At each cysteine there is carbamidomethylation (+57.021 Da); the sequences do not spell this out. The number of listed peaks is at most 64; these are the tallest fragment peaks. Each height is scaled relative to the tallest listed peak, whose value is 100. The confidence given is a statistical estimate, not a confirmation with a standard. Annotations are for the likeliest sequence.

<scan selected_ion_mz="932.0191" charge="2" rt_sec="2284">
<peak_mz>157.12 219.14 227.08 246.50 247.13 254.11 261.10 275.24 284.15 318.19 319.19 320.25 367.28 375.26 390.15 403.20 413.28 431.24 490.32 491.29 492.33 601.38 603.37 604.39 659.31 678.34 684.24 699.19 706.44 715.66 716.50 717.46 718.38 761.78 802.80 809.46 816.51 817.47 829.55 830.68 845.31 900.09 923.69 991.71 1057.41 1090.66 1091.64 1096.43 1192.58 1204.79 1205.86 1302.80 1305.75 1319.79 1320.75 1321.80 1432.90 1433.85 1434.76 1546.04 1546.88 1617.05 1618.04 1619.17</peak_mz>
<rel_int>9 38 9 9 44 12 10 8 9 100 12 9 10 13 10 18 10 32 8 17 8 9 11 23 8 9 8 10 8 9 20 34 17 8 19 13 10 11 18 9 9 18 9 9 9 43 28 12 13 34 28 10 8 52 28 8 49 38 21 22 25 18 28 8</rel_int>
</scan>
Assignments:
mz,ion
219.14,a2+
247.13,b2+
275.24,y2+
318.19,b3+
390.15,y3+
403.20,a4+
413.28,b4-H2O+
431.24,b4+
491.29,y4+
604.39,y5+
659.31,b6+
717.46,y6+
718.38,y6+ iso1
809.46,y14++
1090.66,y9+
1091.64,y9+ iso1
1204.79,y10+
1205.86,y10+ iso1
1319.79,y11+
1320.75,y11+ iso1
1432.90,y12+
1433.85,y12+ iso1
1546.04,y13+
1546.88,y13+ iso1
1617.05,y14+
Interpretation: M[+15.9949]VAILDNPYILITDKK, probability 99%
Theoretical neutral mass: 1862.0223 Da; Precursor error: +0.7 ppm; Matched intensity: 63%; Bond coverage: 11 of 15; Residues the ladder does not order: M1-V2, P8-I10

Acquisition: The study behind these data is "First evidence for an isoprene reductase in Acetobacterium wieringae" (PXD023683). Experimental condition: organism: enrichment culture (Acetobacterium wieringae and Comamonas sp.); material: cells; medium: H2/bicarbonate minimal medium; treatment: isoprene; time: 10 days. Protease: trypsin. Mass spectrometer: Orbitrap Fusion Lumos. Fragmentation method: HCD. Low-resolution MS/MS; allow 0.5 m/z on fragment masses.